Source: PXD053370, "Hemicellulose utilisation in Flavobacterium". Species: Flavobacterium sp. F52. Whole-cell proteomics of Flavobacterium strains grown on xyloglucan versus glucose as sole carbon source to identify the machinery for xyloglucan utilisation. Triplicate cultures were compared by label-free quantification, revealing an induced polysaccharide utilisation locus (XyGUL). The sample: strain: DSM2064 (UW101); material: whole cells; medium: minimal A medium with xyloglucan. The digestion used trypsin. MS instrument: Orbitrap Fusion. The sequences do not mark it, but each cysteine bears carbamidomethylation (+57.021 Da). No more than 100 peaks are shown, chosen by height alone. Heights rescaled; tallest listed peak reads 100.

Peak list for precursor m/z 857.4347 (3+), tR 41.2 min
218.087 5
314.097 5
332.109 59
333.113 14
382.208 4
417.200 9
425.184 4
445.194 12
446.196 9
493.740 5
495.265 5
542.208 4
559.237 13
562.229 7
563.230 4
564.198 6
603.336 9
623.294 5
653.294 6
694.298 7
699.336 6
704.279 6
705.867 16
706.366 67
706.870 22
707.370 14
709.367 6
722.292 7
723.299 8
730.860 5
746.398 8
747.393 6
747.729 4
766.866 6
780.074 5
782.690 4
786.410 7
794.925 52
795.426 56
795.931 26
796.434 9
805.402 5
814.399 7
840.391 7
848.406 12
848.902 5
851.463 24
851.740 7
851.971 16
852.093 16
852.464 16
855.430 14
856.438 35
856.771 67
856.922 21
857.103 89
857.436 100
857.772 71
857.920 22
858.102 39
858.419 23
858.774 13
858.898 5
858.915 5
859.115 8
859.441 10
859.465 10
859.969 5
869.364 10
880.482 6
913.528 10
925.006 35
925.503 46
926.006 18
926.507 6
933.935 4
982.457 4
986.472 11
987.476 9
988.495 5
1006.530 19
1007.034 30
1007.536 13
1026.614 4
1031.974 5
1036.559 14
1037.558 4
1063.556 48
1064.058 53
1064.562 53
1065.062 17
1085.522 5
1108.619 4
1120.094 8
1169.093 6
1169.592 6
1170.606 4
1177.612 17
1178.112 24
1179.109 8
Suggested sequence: SEDINYFIPHVSSNFFVEGLKK
Probability: 90%
Alternatives: none found
Mods: none
Molecular formula: C120H176N28O35
Precursor mass error: -1.2 ppm
Matched intensity: 57%
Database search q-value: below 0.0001
Assignments: y13++ (746.398), y14++ (794.925), y15++ (851.463), y16++ (925.006), y17++ (1006.530), y18++ (1063.556), y19++ (1120.094), y20++ (1177.612), b3 (332.109), b4 (445.194), b5 (559.237), b6 (722.292), b7 (869.364), b8 (982.457), y14-NH3++ (786.410), y20-NH3++ (1169.093), b3-H2O (314.097), b5-NH3 (542.208), b6-H2O (704.279), a4 (417.200), a6 (694.298), prec+++ (857.436), internal NYF (425.184), b3 isotope (333.113), y14++ isotope (795.426), y14++ 2nd isotope (795.931), y14++ 3rd isotope (796.434), y15++ isotope (851.971), prec+++ isotope (857.772), prec+++ 2nd isotope (858.102), y16++ isotope (925.503), y16++ 2nd isotope (926.006), y16++ 3rd isotope (926.507), y17++ isotope (1007.034), y17++ 2nd isotope (1007.536), y18++ isotope (1064.058), y18++ 2nd isotope (1064.562), y18++ 3rd isotope (1065.062), y20-NH3++ isotope (1169.592), y20++ isotope (1178.112)